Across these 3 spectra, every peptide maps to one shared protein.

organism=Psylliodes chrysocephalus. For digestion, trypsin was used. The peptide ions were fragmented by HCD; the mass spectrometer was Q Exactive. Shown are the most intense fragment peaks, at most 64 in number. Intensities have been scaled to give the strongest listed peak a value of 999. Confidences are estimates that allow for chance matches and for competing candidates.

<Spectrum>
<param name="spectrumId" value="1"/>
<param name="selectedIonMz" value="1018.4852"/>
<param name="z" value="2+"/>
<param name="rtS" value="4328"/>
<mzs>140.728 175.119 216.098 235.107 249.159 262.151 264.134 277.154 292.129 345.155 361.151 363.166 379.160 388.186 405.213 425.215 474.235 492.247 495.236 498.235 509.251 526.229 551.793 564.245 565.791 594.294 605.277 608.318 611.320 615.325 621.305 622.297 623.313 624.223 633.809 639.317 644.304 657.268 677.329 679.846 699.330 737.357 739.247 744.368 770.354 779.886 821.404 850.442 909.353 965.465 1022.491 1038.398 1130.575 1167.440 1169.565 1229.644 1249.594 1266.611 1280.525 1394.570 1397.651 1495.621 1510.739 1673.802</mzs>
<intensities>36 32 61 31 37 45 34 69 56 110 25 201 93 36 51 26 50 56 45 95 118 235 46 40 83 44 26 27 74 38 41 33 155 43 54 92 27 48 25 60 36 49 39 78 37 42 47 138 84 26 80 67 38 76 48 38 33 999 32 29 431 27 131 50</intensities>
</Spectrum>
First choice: FSQYIMPFGDLNPTYSR (confident, 99%)
Annotated peaks:
y1: 175.119
internal-SQ: 216.098
b2: 235.107
internal-YI-CO: 249.159
y2: 262.151
internal-QY-CO: 264.134
internal-YI: 277.154
internal-QY: 292.129
b3-H2O: 345.155
internal-SQY-H2O: 361.151
b3: 363.166
internal-SQY: 379.160
internal-QYI: 405.213
y3: 425.215
y8-H2O^2+: 474.235
internal-SQYI: 492.247
a4: 498.235
b4: 526.229
a5: 611.320
b5-H2O: 621.305
y5: 623.313
y11^2+: 633.809
b5: 639.317
internal-PFGDLN: 644.304
y12^2+: 699.330
y6: 737.357
b6: 770.354
y7: 850.442
y8: 965.465
y9: 1022.491
y10: 1169.565
y11-NH3: 1249.594
y11: 1266.611
y12: 1397.651
y13: 1510.739
y14: 1673.802

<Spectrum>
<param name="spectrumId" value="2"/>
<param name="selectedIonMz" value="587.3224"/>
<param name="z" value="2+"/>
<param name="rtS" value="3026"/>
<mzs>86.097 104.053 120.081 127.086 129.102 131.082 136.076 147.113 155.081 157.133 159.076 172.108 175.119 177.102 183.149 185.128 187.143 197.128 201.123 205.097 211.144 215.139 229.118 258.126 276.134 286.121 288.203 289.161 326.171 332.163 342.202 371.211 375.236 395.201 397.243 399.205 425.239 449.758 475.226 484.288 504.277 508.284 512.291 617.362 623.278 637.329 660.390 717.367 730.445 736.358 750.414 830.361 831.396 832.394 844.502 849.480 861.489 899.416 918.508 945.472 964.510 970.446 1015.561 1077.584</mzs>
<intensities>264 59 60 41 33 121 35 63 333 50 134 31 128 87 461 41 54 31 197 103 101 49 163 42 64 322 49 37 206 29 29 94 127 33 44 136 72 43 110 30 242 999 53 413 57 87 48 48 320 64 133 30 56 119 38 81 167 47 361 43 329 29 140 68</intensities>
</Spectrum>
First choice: ASPGMLLESLR (probable, 90%)
Annotated peaks:
L/I immonium: 86.097
M immonium: 104.053
internal-PG-CO: 127.086
a2: 131.082
internal-PG: 155.081
b2: 159.076
y1: 175.119
internal-SL: 201.123
internal-PGM: 286.121
y2: 288.203
y3: 375.236
internal-PGML: 399.205
y4: 504.277
y9^2+: 508.284
internal-PGMLL: 512.291
y5: 617.362
y6: 730.445
y7: 861.489
y8: 918.508
y9: 1015.561
Probably co-isolated: DLLDQIGEGGR, 2+, precursor 586.80. Ions: b2 229.118, y3 289.161, b3 342.202, y5 475.226, y8 831.396

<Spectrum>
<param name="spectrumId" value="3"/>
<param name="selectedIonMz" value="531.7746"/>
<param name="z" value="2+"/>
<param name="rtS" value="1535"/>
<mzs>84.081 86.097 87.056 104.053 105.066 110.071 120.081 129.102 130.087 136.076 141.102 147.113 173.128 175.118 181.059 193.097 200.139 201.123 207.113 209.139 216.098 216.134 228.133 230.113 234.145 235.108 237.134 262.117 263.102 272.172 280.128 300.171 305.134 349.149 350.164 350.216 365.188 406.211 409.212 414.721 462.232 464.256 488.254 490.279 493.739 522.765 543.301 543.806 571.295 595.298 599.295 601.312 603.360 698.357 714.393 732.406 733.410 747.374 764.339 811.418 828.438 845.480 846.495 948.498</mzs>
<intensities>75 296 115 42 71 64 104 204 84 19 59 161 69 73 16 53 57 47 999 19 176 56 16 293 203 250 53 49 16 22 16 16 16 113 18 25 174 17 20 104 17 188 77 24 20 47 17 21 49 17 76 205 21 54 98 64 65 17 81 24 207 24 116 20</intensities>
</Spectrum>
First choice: SFNLHVMSK (confident, 99%)
Annotated peaks:
K-NH3 immonium: 84.081
L/I immonium: 86.097
N immonium: 87.056
M immonium: 104.053
H immonium: 110.071
F immonium: 120.081
y1-H2O: 129.102
y1-NH3: 130.087
y1: 147.113
internal-NL-CO: 200.139
a2: 207.113
internal-HV-CO: 209.139
y2-H2O: 216.134
internal-NL: 228.133
y2: 234.145
b2: 235.108
internal-HV: 237.134
internal-FN: 262.117
b3: 349.149
internal-LHV: 350.216
y3: 365.188
y7-NH3^2+: 406.211
y7^2+: 414.721
b4: 462.232
y4: 464.256
y8^2+: 488.254
p-H2O^2+: 522.765
a5: 571.295
b5: 599.295
y5: 601.312
b6: 698.357
y6: 714.393
y7-NH3: 811.418
y7: 828.438

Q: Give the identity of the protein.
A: Maternal protein exuperantia (PSYICH_LOCUS9184, A0A9P0GGP8).

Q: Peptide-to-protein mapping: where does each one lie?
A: FSQYIMPFGDLNPTYSR (62-78), ASPGMLLESLR (139-149), SFNLHVMSK (181-189).

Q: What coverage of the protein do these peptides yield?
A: 37 of 435 residues (9%).